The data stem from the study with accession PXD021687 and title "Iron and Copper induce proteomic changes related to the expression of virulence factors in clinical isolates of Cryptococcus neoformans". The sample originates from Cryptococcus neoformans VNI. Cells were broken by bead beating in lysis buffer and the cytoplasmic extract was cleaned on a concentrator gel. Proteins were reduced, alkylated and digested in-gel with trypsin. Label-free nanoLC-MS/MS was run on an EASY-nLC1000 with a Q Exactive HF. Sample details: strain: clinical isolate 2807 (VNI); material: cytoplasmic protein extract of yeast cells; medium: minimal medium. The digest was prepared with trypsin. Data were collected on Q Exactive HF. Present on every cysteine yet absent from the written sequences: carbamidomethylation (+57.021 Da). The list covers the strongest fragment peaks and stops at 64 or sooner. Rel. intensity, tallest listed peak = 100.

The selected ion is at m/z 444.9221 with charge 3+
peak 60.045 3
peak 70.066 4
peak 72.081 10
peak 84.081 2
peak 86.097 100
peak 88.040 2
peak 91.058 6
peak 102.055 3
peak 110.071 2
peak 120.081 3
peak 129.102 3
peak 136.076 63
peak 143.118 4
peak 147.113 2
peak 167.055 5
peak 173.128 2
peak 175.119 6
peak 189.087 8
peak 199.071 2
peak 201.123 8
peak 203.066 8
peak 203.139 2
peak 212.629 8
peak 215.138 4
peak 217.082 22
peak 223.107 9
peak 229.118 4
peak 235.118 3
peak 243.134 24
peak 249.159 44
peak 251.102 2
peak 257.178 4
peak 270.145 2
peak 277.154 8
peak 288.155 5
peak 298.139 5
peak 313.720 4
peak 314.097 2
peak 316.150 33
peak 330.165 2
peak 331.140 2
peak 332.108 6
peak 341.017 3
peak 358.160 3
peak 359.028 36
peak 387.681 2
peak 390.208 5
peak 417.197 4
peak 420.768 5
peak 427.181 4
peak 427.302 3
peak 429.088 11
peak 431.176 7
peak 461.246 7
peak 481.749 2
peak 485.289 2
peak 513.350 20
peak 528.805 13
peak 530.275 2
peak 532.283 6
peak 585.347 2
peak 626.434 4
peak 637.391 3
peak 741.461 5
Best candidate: YLSEVDIPIKR, 0.99
Mods: none; Formula: C61H101N15O18; Calculated monoisotopic mass: 1331.7449 Da; Mass error: -0.3 ppm; Share of listed intensity explained: 68%; Cleavages seen: 8 of 10; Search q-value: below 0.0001; Protein: Phosphomannomutase (CNAG_05351, J9VWB9); Location: 127-137; Protein's organism: Cryptococcus neoformans; Order not fixed by the main ion series: P8-K10
Fragment ions: 60.045 is imm S; 70.066 is imm P; 72.081 is imm V; 84.081 is imm K-NH3; 86.097 is imm L/I; 88.040 is imm D; 102.055 is imm E; 136.076 is imm Y; 173.128 is LS-CO internal; 175.119 is y(1)+; 189.087 is SE-CO internal; 199.071 is SE-H2O internal; 201.123 is LS internal; 217.082 is SE internal; 229.118 is EV internal; 249.159 is a(2)+; 257.178 is y(4)++; 277.154 is b(2)+; 298.139 is SEV-H2O internal; 313.720 is y(5)++; 316.150 is SEV internal; 330.165 is LSE internal; 420.768 is y(7)++; 431.176 is SEVD internal; 485.289 is y(8)++; 513.350 is y(4)+; 528.805 is y(9)++; 585.347 is y(10)++; 626.434 is y(5)+; 741.461 is y(6)+